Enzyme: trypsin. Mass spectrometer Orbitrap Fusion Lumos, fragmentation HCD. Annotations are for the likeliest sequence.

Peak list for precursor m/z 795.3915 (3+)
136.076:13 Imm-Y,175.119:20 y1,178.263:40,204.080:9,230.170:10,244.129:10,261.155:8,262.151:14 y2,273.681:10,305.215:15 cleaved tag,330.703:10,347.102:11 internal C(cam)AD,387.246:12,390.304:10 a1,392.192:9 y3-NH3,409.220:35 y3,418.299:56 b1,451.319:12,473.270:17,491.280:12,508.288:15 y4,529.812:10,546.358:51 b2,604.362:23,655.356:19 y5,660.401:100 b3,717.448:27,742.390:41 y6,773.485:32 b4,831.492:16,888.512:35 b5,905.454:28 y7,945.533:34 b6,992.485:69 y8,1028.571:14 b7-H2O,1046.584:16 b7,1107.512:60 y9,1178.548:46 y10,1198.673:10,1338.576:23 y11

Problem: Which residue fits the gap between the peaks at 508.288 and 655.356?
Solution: A residue mass of 147.068, that of phenylalanine (F), matches the observed gap of 147.068.

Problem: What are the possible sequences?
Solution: (tmtpro)-LQNLDGTC(cam)ADSYSFVFSR
Confidence: confident, 99%